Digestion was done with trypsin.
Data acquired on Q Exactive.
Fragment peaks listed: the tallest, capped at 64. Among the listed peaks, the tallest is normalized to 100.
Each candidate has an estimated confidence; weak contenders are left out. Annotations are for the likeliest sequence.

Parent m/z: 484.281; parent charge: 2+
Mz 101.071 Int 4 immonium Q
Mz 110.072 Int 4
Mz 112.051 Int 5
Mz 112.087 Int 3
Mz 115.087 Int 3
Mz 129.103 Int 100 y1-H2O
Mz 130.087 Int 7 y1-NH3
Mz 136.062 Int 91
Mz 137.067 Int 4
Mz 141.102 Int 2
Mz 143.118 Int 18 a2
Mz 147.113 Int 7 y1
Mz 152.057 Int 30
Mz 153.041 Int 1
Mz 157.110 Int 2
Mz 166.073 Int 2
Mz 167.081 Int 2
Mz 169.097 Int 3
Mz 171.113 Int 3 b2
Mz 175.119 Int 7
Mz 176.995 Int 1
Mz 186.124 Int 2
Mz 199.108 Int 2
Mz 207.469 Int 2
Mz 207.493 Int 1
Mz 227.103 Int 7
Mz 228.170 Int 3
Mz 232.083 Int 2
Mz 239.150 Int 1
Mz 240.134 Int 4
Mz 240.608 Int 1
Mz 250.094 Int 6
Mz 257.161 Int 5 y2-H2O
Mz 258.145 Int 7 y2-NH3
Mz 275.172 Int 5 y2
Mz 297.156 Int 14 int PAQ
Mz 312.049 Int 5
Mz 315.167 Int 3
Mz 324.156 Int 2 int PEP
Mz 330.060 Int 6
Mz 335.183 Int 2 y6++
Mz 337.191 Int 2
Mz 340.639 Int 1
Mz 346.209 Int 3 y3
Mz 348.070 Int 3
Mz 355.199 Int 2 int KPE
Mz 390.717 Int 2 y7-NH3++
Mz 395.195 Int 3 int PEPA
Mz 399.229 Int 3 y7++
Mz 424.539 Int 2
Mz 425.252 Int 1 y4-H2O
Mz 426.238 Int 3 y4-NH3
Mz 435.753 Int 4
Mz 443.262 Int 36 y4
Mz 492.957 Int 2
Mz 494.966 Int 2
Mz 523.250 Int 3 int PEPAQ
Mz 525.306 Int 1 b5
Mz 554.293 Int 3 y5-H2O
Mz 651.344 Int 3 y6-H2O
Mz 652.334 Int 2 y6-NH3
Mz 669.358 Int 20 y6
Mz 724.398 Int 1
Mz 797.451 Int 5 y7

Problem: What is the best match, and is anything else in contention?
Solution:
* AVKPEPAQK	very high, 99%

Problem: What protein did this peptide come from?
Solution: Ribosomal eL28/Mak16 domain-containing protein (NCU06210, Q7SBB3), residues 129 to 137.

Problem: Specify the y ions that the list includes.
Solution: y1, y2, y3, y4, y6 and y7.

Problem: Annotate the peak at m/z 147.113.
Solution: What appears at m/z 147.113 is y1, namely the last residue (K), charge 1+.